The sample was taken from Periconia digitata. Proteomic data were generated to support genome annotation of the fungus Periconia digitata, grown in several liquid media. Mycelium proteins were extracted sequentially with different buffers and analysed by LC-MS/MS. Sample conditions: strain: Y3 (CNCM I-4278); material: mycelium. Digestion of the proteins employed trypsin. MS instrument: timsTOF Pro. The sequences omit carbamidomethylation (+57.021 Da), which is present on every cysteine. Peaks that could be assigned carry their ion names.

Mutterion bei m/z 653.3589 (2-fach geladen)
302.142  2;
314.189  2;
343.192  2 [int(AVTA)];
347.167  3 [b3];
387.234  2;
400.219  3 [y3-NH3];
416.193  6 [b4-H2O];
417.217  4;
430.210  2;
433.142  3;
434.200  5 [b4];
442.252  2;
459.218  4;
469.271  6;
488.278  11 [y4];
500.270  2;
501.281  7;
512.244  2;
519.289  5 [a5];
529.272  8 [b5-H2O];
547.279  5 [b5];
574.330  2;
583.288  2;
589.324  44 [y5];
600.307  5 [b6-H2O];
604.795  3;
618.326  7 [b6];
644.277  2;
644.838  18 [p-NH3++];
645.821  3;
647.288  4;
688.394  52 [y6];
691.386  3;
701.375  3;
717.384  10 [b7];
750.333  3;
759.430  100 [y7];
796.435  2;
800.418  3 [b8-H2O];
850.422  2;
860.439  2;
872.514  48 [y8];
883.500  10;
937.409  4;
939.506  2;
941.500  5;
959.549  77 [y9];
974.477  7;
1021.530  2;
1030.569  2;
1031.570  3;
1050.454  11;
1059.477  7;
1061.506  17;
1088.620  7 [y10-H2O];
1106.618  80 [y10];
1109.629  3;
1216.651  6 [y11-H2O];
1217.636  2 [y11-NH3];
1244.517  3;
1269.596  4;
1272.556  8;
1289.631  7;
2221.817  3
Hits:
1) AQFSLAVTALER (secure)
Modified residues: none
Elemental formula: C58H96N16O18
Error: -4.3 ppm
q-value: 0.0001
Organism: Periconia digitata
Precursor neutral mass: 1304.703 Da